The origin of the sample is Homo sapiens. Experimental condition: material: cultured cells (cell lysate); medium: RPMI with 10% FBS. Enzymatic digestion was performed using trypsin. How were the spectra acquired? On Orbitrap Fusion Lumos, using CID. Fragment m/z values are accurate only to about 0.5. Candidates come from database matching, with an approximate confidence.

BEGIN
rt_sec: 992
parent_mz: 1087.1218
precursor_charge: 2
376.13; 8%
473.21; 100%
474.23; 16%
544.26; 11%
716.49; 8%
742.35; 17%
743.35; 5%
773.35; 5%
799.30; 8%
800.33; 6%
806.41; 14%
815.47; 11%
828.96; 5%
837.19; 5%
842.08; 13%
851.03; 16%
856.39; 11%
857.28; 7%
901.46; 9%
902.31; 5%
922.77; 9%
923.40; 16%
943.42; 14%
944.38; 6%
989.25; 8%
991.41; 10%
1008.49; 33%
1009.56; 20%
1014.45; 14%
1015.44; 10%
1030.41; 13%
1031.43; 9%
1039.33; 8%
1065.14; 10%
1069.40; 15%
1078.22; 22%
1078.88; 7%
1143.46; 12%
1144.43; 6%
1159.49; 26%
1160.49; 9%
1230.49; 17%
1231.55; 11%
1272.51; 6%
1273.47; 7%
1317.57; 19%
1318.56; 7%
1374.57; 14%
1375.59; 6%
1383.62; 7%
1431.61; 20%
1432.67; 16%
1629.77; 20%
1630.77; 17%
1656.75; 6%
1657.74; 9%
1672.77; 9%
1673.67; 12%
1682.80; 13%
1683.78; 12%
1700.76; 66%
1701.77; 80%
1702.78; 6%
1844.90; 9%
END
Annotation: 376.13 -> y1, 473.21 -> y2, 544.26 -> y3, 742.35 -> y5, 799.30 -> y6, 856.39 -> y7, 943.42 -> y8, 1014.45 -> y9, 1143.46 -> y10, 1272.51 -> y11, 1844.90 -> y14, 923.40 -> y14^2, 773.35 -> b3, 901.46 -> b4, 1030.41 -> b5, 1159.49 -> b6, 1230.49 -> b7, 1317.57 -> b8, 1374.57 -> b9, 1431.61 -> b10, 716.49 -> b10^2, 1629.77 -> b12, 815.47 -> b12^2, 1700.76 -> b13, 851.03 -> b13^2, 1383.62 -> y12-17, 1682.80 -> b13-18, 1672.77 -> a13, 1078.22 -> prec-18^2, 474.23 -> y2 M+1, 743.35 -> y5 M+1, 857.28 -> y7 M+1, 902.31 -> b4 M+1, 944.38 -> y8 M+1, 1015.44 -> y9 M+1, 1031.43 -> b5 M+1, 1144.43 -> y10 M+1, 1160.49 -> b6 M+1, 1231.55 -> b7 M+1, 1318.56 -> b8 M+1, 1375.59 -> b9 M+1, 1432.67 -> b10 M+1, 1630.77 -> b12 M+1, 1701.77 -> b13 M+1
Candidate: [+229.1629]-VSK[+229.1629]QEEASGGPTAPK[+229.1629]
Estimated confidence: 90%
Modified residues: a TMT 6/10/11-plex tag on the N-terminus, a TMT 6/10/11-plex tag on K3 and a TMT 6/10/11-plex tag on K15
Calculated mass: 2172.2359 Da
Explained intensity: 77%
Bond coverage: 12 of 14
Neutral mass: 2172.229 Da
Stretches of unproven order: S2-K3, P11-T12